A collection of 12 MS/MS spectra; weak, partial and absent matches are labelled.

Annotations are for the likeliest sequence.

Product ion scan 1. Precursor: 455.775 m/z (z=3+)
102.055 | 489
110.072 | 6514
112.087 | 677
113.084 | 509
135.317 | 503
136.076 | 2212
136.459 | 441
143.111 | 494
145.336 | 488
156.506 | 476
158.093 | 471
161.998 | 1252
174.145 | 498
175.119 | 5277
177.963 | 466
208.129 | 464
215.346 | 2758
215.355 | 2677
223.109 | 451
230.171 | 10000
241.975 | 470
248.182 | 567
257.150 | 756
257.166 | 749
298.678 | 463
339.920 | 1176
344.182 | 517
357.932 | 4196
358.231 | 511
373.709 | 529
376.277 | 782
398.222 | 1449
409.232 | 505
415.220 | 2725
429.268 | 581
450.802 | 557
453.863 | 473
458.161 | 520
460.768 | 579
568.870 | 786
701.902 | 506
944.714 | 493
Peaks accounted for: no assignments
Hits: no reliable match

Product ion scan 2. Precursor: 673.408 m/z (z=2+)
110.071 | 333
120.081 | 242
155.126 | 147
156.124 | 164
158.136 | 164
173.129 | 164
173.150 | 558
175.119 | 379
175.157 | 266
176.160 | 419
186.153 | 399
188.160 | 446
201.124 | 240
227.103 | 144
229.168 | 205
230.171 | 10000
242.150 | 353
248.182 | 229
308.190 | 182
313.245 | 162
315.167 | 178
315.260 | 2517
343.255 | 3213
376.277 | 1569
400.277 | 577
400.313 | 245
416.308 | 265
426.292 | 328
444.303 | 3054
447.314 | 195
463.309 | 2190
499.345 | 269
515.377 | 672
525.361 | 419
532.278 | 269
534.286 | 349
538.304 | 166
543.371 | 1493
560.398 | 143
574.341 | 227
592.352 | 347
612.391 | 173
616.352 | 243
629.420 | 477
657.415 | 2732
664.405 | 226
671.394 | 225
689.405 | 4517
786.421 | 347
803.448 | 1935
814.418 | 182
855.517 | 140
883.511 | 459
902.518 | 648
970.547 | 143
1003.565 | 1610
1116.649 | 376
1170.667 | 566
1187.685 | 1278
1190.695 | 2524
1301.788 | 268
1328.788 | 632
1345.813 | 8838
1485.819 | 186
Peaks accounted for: y1 at 376.277 | y2 at 463.309 | y3 at 592.352 | y4 at 689.405 | y5 at 803.448 | y6 at 902.518 | y7 at 1003.565 | b1 at 343.255 | b2 at 444.303 | b3 at 543.371 | b4 at 657.415 | b6 at 883.511 | b7 at 970.547 | y3-H2O at 574.341 | y4-H2O at 671.394 | y5-NH3 at 786.421 | b2-H2O at 426.292 | b3-H2O at 525.361 | a1 at 315.260 | a2 at 416.308 | a3 at 515.377 | a4 at 629.420 | a6 at 855.517 | precursor-H2O²⁺ at 664.405 | precursor at 1345.813 | int TV-CO at 173.129 | int TV at 201.124 | int PE at 227.103 | int TVN at 315.167 | cleaved tag at 230.171
Hits: {"(+229.16)-ITVNPESK(+229.16)": 0.99}

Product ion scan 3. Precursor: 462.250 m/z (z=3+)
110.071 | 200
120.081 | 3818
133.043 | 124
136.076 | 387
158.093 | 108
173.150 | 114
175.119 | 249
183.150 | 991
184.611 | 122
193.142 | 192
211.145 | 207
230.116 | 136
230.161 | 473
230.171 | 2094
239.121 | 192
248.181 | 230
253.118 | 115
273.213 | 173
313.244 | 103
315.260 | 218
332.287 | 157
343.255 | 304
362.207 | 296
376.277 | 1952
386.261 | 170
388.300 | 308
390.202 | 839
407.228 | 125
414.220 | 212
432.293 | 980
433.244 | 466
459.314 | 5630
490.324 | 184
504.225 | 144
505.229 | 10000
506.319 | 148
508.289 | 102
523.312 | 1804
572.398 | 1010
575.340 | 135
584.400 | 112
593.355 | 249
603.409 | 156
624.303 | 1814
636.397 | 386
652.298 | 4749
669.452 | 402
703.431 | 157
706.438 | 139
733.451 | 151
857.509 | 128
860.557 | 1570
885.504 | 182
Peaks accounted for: y1 at 376.277 | y2 at 523.312 | y3 at 636.397 | y4 at 733.451 | b1 at 390.202 | b2 at 505.229 | b3 at 652.298 | y2-CH4SO at 459.314 | y3-CH4SO at 572.398 | y4-CH4SO at 669.452 | a1 at 362.207 | a3 at 624.303 | int PI-CO at 183.150 | int PI at 211.145 | imm. F at 120.081 | imm. C(cam) at 133.043 | cleaved tag at 230.171
Hits: {"(+229.16)-C(+57.02)DFPIM(+15.99)K(+229.16)": 0.99}

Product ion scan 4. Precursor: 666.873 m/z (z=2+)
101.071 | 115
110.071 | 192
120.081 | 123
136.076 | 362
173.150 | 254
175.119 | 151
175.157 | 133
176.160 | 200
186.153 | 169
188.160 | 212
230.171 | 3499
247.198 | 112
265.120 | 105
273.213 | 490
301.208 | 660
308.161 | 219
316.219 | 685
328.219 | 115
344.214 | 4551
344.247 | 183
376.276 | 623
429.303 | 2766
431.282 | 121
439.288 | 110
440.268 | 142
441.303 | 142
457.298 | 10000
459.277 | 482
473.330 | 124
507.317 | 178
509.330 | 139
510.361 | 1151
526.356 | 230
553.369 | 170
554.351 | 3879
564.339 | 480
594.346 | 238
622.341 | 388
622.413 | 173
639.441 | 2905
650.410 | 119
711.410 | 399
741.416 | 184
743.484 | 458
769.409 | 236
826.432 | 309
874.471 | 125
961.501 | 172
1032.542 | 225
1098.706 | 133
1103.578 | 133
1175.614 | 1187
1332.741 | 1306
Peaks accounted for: y1 at 376.276 | y2 at 507.317 | y3 at 564.339 | y4 at 711.410 | y5 at 874.471 | y6 at 961.501 | y7 at 1032.542 | b1 at 301.208 | b3 at 459.277 | b4 at 622.341 | b5 at 769.409 | b6 at 826.432 | a1 at 273.213 | a2 at 344.247 | a3 at 431.282 | a4 at 594.346 | a5 at 741.416 | precursor at 1332.741 | imm. F at 120.081 | imm. Y at 136.076 | cleaved tag at 230.171
Hits: {"(+229.16)-AASYFGMK(+229.16)": 0.90}

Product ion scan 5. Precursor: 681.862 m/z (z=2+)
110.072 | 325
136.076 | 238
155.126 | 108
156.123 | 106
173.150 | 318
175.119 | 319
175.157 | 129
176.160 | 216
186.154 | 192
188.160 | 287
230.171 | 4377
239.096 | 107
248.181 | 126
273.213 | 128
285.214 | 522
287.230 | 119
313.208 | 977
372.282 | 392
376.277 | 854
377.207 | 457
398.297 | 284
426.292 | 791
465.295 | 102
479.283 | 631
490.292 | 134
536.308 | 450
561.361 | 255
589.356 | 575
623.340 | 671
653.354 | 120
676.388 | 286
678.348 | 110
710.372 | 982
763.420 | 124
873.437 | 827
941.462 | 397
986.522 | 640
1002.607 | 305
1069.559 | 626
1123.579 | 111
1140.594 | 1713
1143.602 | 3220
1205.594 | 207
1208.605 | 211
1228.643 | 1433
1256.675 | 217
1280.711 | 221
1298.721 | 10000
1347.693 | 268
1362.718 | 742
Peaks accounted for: y1 at 376.277 | y2 at 536.308 | y3 at 623.340 | y4 at 710.372 | y5 at 873.437 | y6 at 986.522 | b1 at 377.207 | b2 at 490.292 | b3 at 653.354 | b2-CH4SO at 426.292 | b3-CH4SO at 589.356 | b4-CH4SO at 676.388 | b5-CH4SO at 763.420 | precursor at 1362.718 | imm. Y at 136.076 | cleaved tag at 230.171
Hits: {"(+229.16)-M(+15.99)LYSSC(+57.02)K(+229.16)": 0.90}

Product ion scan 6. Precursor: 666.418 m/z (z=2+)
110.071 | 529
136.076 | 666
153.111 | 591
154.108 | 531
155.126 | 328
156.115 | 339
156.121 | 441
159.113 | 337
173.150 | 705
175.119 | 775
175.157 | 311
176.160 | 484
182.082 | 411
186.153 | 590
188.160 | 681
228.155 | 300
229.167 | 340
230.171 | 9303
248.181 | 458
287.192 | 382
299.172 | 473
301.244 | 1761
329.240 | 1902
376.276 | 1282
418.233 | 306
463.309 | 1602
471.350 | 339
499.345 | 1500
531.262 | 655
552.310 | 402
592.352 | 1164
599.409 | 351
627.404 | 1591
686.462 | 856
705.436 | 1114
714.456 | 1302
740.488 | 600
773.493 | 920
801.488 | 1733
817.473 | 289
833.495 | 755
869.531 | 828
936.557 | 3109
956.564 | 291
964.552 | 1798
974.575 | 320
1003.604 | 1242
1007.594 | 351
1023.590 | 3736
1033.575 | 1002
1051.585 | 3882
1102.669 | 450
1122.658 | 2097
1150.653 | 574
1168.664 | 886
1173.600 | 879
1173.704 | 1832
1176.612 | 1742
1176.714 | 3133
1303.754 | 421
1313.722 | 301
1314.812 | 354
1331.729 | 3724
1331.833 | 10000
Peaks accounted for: y1 at 376.276 | y2 at 463.309 | y3 at 592.352 | y4 at 705.436 | y5 at 833.495 | b2 at 499.345 | b3 at 627.404 | b4 at 740.488 | b5 at 869.531 | b6 at 956.564 | a2 at 471.350 | a3 at 599.409 | precursor at 1331.833 | cleaved tag at 230.171
Hits: {"(+42.01)-VK(+229.16)QIESK(+229.16)": 0.99}

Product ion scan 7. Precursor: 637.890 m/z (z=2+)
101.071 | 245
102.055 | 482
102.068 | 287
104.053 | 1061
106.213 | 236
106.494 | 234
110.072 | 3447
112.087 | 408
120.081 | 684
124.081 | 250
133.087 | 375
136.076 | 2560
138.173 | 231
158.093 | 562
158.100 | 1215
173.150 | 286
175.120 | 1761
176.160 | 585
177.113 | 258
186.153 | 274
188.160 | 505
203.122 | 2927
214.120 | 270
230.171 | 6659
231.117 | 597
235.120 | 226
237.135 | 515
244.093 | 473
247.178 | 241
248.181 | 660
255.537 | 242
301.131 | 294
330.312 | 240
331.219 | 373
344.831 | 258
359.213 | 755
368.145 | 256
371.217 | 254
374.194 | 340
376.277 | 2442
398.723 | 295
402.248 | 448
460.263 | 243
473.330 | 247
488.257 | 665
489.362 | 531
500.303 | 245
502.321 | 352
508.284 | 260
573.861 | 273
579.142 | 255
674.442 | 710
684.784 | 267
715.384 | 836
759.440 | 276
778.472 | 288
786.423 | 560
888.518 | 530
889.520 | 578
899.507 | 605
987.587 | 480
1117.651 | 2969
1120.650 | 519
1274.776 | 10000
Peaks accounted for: y1 at 376.277 | y2 at 489.362 | y4 at 674.442 | b1 at 359.213 | b2 at 488.257 | b4 at 715.384 | b5 at 786.423 | b6 at 899.507 | a1 at 331.219 | a2 at 460.263 | precursor at 1274.776 | imm. E at 102.055 | cleaved tag at 230.171
Hits: {"(+229.16)-EELNALK(+229.16)": 0.75}

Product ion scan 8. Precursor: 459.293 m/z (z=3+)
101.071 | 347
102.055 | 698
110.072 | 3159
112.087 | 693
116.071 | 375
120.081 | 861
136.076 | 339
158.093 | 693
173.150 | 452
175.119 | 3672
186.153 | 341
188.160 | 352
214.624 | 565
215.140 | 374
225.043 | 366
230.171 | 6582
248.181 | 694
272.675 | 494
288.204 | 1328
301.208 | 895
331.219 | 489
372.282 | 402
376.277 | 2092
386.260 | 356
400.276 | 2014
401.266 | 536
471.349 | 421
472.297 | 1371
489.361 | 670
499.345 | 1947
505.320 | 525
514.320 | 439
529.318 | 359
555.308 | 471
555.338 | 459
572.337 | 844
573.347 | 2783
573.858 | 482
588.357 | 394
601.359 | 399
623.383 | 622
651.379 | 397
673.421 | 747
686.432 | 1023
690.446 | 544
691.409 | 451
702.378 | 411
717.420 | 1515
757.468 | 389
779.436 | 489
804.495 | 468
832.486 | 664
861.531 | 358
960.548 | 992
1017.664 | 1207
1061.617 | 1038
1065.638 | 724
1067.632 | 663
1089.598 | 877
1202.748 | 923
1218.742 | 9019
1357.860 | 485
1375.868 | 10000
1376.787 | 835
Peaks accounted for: y1 at 175.119 | y4 at 690.446 | y7 at 1017.664 | b2 at 472.297 | b3 at 573.347 | b4 at 686.432 | b5 at 757.468 | y1-NH3 at 158.093 | y4-NH3 at 673.421 | b3-H2O at 555.338 | a1 at 331.219 | precursor at 1375.868 | imm. E at 102.055 | imm. R-NH3 at 112.087 | cleaved tag at 230.171
Hits: {"(+229.16)-ELTLASK(+229.16)R": 0.90}

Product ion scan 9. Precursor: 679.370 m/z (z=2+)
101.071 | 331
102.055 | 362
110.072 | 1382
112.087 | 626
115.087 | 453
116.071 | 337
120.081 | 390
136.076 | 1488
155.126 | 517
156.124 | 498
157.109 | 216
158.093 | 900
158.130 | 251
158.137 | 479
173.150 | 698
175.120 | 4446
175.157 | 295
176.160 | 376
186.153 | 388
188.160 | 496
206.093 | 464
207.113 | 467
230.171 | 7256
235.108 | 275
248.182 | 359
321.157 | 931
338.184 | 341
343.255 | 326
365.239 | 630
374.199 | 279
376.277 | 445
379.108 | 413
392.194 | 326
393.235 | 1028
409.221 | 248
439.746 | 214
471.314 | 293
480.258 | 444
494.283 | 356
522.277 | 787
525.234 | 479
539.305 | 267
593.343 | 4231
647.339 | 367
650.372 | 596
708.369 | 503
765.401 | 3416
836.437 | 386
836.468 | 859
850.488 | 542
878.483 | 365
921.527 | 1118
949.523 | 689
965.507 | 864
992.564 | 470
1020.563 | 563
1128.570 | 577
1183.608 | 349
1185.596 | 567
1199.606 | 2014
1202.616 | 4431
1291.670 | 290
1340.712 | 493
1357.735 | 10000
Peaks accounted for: no assignments
Hits: no confident match

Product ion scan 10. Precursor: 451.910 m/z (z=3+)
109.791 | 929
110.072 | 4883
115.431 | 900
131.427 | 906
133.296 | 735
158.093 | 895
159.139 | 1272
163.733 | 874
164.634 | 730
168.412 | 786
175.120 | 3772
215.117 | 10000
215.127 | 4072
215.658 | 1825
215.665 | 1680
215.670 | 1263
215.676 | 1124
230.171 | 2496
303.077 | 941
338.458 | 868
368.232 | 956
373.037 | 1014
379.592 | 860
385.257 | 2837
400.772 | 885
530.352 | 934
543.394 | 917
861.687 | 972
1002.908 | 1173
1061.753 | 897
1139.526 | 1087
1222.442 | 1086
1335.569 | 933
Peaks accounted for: no assignments
Hits: not identified

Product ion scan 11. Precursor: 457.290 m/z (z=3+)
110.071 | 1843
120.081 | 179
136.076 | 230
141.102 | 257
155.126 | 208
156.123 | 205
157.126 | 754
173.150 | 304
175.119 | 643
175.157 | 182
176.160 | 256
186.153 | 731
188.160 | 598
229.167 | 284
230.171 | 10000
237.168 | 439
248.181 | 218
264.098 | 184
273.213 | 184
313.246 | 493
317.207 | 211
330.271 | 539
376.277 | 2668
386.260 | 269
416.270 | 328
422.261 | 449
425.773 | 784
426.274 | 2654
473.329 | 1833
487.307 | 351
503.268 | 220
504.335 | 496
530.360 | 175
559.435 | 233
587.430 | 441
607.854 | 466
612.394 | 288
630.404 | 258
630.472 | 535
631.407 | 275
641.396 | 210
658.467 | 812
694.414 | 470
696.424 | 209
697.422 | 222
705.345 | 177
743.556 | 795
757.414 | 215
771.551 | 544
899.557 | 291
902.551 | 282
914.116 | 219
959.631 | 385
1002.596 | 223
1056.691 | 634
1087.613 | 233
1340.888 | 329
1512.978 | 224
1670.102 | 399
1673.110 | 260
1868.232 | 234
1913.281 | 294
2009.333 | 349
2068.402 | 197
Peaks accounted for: y1 at 376.277 | y2 at 504.335 | y3 at 641.396 | b1 at 317.207 | b2 at 416.270 | b4 at 630.404 | y2-NH3 at 487.307 | b4-H2O at 612.394 | imm. H at 110.071 | cleaved tag at 230.171
Hits: {"(+229.16)-SVLTVHQK(+229.16)": 0.90}

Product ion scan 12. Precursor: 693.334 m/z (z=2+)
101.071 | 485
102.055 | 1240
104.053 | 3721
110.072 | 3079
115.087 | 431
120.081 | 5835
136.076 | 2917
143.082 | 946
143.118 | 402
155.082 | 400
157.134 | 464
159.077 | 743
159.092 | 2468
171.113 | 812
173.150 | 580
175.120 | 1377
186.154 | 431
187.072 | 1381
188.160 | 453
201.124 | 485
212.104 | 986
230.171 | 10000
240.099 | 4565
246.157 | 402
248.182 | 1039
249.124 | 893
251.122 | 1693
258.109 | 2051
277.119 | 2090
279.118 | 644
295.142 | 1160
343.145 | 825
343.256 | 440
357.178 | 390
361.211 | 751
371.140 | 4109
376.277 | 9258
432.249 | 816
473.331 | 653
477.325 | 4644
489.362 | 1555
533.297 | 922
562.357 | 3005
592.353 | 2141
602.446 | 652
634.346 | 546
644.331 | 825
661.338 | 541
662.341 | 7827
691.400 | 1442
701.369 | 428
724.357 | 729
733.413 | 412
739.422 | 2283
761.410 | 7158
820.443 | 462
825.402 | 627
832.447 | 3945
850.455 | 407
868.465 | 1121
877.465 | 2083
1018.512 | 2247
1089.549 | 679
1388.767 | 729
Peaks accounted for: no assignments
Hits: none found

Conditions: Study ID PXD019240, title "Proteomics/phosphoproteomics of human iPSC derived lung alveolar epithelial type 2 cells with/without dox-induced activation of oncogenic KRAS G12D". The sample derives from Homo sapiens. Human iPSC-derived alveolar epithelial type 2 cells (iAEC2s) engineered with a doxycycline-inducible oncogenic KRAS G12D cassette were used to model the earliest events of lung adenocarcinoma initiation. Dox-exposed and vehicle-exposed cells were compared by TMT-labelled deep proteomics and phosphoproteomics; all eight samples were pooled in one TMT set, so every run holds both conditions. Proteolytic enzyme: trypsin. Tandem mass spectra were obtained on Q Exactive HF-X. Multiply charged fragments may be listed at their singly charged m/z, since the data were charge-deconvoluted.